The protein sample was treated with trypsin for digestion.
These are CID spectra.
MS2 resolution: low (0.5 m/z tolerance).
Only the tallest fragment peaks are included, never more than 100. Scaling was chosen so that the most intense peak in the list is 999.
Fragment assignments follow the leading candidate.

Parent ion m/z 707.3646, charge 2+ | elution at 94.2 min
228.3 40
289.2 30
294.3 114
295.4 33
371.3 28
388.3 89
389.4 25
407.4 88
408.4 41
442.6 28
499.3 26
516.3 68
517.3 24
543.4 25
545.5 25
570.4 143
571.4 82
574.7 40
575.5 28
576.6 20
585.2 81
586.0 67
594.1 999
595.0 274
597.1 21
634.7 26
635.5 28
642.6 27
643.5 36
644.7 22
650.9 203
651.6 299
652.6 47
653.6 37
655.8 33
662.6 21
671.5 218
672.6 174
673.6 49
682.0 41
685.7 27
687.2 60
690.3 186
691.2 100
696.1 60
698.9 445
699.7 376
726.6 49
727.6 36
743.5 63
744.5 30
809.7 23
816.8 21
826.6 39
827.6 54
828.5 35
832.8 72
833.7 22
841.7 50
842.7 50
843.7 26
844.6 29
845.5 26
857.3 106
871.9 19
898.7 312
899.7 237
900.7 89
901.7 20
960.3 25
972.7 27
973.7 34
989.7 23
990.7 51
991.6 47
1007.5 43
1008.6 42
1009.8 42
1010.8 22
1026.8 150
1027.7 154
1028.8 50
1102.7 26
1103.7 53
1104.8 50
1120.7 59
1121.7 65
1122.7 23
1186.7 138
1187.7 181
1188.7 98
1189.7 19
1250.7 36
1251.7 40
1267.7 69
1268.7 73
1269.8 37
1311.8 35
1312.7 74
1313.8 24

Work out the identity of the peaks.
294.3 [y2 +FK], 407.4 [y3 +L], 570.4 [y4 +Y], 671.5 [y5 +T], 841.7 [y6 +K[Acetyl]], 898.7 [y7 +G], 1026.8 [y8 +Q], 1186.7 [y9 +C[Carbamidomethyl]], 594.1 [y9^2+], 650.9 [y10^2+ +N], 228.3 [b2 +IN], 388.3 [b3 +C[Carbamidomethyl]], 516.3 [b4 +Q], 743.5 [b6 +GK[Acetyl]], 844.6 [b7 +T], 1007.5 [b8 +Y], 1120.7 [b9 +L], 1009.8 [y8-NH3], 371.3 [b3-NH3], 499.3 [b4-NH3], 826.6 [b7-H2O], 827.6 [b7-NH3], 989.7 [b8-H2O], 990.7 [b8-NH3], 1102.7 [b9-H2O], 1103.7 [b9-NH3], 1250.7 [b10-NH3], 698.9 [p-H2O^2+], 517.3 [b4 isotope], 744.5 [b6 isotope], 828.5 [b7-NH3 isotope], 1010.8 [y8-NH3 isotope]

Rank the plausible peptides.
INC[Carbamidomethyl]QGK[Acetyl]TYLFK
Probability correct: 0.90
Other contenders: nothing close

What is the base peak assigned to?
That peak, m/z 594.1, is y9^2+: the last 9 residues (CQGKTYLFK), charge 2+.

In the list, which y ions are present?
y2, y3, y4, y5, y6, y7, y8, y9 and y10.

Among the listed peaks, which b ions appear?
b2, b3, b4, b6, b7, b8 and b9.